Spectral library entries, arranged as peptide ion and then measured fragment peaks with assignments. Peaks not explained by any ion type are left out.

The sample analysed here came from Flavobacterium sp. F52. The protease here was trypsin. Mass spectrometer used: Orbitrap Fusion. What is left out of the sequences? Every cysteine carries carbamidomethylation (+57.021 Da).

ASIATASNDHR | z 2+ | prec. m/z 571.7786
[
> mz: 254.153, int: 20 "b(3)-H2O"
> mz: 272.160, int: 12 "b(3)"
> mz: 312.178, int: 23 "y(2)"
> mz: 343.198, int: 8 "b(4)"
> mz: 400.682, int: 9 "y(7)++"
> mz: 426.237, int: 7 "b(5)-H2O"
> mz: 427.198, int: 4 "y(3)"
> mz: 436.202, int: 7 "y(8)++"
> mz: 444.238, int: 6 "b(5)"
> mz: 492.744, int: 9 "y(9)++"
> mz: 493.247, int: 10 "y(9)++ M+1"
> mz: 497.269, int: 3 "b(6)-H2O"
> mz: 527.255, int: 4 "y(10)-H2O++"
> mz: 536.265, int: 6 "y(10)++"
> mz: 541.242, int: 8 "y(4)"
> mz: 562.774, int: 12 "precursor-H2O++"
> mz: 584.298, int: 3 "b(7)-H2O"
> mz: 602.305, int: 3 "b(7)"
> mz: 628.276, int: 38 "y(5)"
> mz: 699.313, int: 60 "y(6)"
> mz: 782.354, int: 3 "y(7)-H2O"
> mz: 800.361, int: 100 "y(7)"
> mz: 853.384, int: 7 "y(8)-H2O"
> mz: 854.391, int: 9 "y(8)-NH3"
> mz: 871.397, int: 82 "y(8)"
> mz: 984.493, int: 6 "y(9)"
]
Confidence: 99%

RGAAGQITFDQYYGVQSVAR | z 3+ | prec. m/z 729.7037
[
> mz: 345.224, int: 4 "y(3)"
> mz: 364.148, int: 6 "TFD internal"
> mz: 369.208, int: 5 "b(8)-H2O++"
> mz: 378.213, int: 10 "b(8)++"
> mz: 407.157, int: 3 "DQY internal"
> mz: 413.230, int: 3 "b(5)"
> mz: 432.256, int: 12 "y(4)"
> mz: 440.238, int: 11 "y(8)++"
> mz: 442.740, int: 9 "b(9)-H2O++"
> mz: 509.259, int: 9 "b(10)++"
> mz: 541.283, int: 24 "b(6)"
> mz: 560.314, int: 28 "y(5)"
> mz: 564.781, int: 4 "b(11)-NH3++"
> mz: 573.285, int: 15 "b(11)++"
> mz: 585.799, int: 3 "y(10)++"
> mz: 626.372, int: 4 "a(7)"
> mz: 646.312, int: 3 "b(12)-NH3++"
> mz: 654.364, int: 24 "b(7)"
> mz: 654.817, int: 29 "b(12)++"
> mz: 659.377, int: 13 "y(6)"
> mz: 716.402, int: 100 "y(7)"
> mz: 737.401, int: 10 "b(8)-H2O"
> mz: 755.416, int: 31 "b(8)"
> mz: 764.863, int: 4 "b(14)++"
> mz: 879.466, int: 67 "y(8)"
> mz: 902.481, int: 11 "b(9)"
> mz: 1017.510, int: 6 "b(10)"
> mz: 1042.525, int: 13 "y(9)"
> mz: 1145.566, int: 11 "b(11)"
> mz: 1308.631, int: 5 "b(12)"
]
Confidence: 99%

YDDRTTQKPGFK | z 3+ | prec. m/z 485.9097
[
> mz: 294.179, int: 4 "y(2)"
> mz: 302.148, int: 5 "PGF internal"
> mz: 351.204, int: 6 "y(3)"
> mz: 430.242, int: 4 "y(4)-H2O"
> mz: 448.254, int: 46 "y(4)"
> mz: 479.908, int: 5 "precursor-H2O+++"
> mz: 480.233, int: 20 "precursor-NH3+++"
> mz: 531.805, int: 8 "y(9)++"
> mz: 576.347, int: 15 "y(5)"
> mz: 580.806, int: 5 "y(10)-NH3++"
> mz: 581.308, int: 5 "y(10)-NH3++ M+1"
> mz: 589.318, int: 38 "y(10)++"
> mz: 637.823, int: 8 "y(11)-H2O++"
> mz: 638.322, int: 31 "y(11)-NH3++"
> mz: 646.830, int: 100 "y(11)++"
> mz: 752.317, int: 5 "b(6)"
> mz: 852.380, int: 6 "a(7)"
> mz: 880.377, int: 17 "b(7)"
]
Confidence: 99%

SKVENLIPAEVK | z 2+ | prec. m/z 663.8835
[
> mz: 216.136, int: 13 "b(2)"
> mz: 297.192, int: 9 "b(3)-H2O"
> mz: 315.201, int: 14 "b(3)"
> mz: 397.207, int: 8 "PAEV internal"
> mz: 444.242, int: 8 "b(4)"
> mz: 541.263, int: 8 "b(5)-NH3"
> mz: 543.312, int: 100 "y(5)"
> mz: 558.286, int: 8 "b(5)"
> mz: 654.348, int: 11 "b(6)-NH3"
> mz: 655.371, int: 29 "precursor-NH3++"
> mz: 656.395, int: 29 "y(6)"
> mz: 671.369, int: 14 "b(6)"
> mz: 769.480, int: 19 "y(7)"
> mz: 784.454, int: 40 "b(7)"
> mz: 883.523, int: 21 "y(8)"
> mz: 1012.563, int: 35 "y(9)"
> mz: 1111.635, int: 12 "y(10)"
]
Confidence: 99%